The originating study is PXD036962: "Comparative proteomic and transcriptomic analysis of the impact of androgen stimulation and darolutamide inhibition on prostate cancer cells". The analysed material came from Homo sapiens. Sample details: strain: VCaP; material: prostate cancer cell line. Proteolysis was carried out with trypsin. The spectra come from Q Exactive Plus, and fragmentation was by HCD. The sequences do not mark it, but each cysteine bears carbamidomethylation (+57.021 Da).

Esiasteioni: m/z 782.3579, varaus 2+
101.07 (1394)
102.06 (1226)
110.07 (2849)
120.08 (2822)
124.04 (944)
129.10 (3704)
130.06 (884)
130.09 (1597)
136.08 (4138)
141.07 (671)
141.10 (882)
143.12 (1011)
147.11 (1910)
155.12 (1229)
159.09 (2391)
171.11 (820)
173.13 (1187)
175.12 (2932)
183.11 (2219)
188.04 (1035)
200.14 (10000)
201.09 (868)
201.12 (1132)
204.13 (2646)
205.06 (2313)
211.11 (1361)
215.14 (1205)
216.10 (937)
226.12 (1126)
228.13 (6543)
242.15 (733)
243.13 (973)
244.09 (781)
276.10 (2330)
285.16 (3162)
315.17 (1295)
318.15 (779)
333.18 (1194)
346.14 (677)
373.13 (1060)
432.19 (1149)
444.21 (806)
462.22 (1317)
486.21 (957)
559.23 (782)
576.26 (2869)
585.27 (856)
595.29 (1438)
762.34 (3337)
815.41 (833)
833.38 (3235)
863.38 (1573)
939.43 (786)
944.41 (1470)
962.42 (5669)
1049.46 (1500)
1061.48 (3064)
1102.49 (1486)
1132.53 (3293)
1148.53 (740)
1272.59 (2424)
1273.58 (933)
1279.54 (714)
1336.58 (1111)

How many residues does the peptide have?
Residues: 14.

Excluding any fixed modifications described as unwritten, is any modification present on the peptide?
Yes, this peptide has oxidation on M4.

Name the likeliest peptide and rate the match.
NLGM[Oxidation]AVEAWNEEGK, 99%

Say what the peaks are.
y1+ (147.11), y2+ (204.13), y3+ (333.18), y4+ (462.22), y5+ (576.26), y6+ (762.34), y7+ (833.38), y8+ (962.42), y9+ (1061.48), y10+ (1132.53), y12+ (1336.58), b2+ (228.13), b3+ (285.16), b4+ (432.19), y1-H2O+ (129.10), y1-NH3+ (130.09), y3-H2O+ (315.17), y4-H2O+ (444.21), y8-H2O+ (944.41), y12-CH4SO+ (1272.59), b2-NH3+ (211.11), b5-NH3+ (486.21), b6-NH3+ (585.27), a2+ (200.14), int LG-CO (143.12), int LG (171.11), int EA (201.09), int GM[Oxidation] (205.06), int NE-CO (216.10), int NE (244.09), int GM[Oxidation]A (276.10), int LGM[Oxidation] (318.15), int NEE (373.13), immonium E (102.06), immonium W (159.09)

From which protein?
Acetoacetyl-CoA synthetase (AACS, Q86V21), residues 463 to 476.

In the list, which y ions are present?
y1, y2, y3, y4, y5, y6, y7, y8, y9, y10 and y12.